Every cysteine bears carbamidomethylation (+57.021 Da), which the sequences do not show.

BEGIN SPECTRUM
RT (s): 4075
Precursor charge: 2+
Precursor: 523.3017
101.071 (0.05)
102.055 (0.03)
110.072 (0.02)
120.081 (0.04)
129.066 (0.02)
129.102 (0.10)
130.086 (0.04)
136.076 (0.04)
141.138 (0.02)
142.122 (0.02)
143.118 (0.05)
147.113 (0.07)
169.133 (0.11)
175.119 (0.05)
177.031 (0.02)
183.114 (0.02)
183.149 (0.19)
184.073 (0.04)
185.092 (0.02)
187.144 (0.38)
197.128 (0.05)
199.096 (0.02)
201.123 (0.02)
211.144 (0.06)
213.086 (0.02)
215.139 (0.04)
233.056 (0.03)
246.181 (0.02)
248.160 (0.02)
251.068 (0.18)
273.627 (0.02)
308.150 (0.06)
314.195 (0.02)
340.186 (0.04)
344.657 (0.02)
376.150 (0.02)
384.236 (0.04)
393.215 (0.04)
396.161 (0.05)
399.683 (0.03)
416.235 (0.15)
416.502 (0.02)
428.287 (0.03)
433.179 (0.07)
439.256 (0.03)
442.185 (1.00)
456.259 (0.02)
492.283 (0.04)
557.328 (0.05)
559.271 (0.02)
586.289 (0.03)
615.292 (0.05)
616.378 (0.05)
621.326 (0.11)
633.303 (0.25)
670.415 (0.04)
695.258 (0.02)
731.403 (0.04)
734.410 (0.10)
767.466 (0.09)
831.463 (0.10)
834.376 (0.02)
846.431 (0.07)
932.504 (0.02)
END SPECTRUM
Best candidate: TIPLEVM[Oxidation]VK
Estimated confidence: 0.99
Next best: nothing close
Calculated mass: 1044.5889 Da
Precursor mass error: -0.1 ppm
Backbone bonds with an ion: 7 of 8
Neutral mass: 1044.589 Da
Annotated peaks: 102.055 (imm. E), 129.102 (y1-H2O), 130.086 (y1-NH3), 147.113 (y1), 187.144 (a2), 197.128 (b2-H2O), 215.139 (b2), 246.181 (y2), 340.186 (internal PLE), 376.150 (internal EVM[Oxidation]), 384.236 (y7-CH4SO++), 393.215 (y3), 416.235 (y7++), 428.287 (y4-CH4SO), 439.256 (internal PLEV), 492.283 (y4), 557.328 (y5-CH4SO), 586.289 (internal PLEVM[Oxidation]), 621.326 (y5), 670.415 (y6-CH4SO), 734.410 (y6), 767.466 (y7-CH4SO), 831.463 (y7)

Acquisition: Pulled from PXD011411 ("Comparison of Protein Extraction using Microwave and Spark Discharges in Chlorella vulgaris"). Material from Chlorella vulgaris was analysed. The study compares protein extraction from the green alga Chlorella vulgaris by classical microwave treatment and by a self-developed spark discharge (plasma), and looks at protein modifications to judge which method is gentler. Proteins were recovered from the supernatant and the pellet, processed either directly after treatment or after 2 h incubation on ice. Recorded for this sample: material: whole cells; treatment: spark discharge; extract: pellet; time: directly processed. Proteins were digested with trypsin. The mass spectrometer used was Q Exactive, with HCD as the fragmentation method.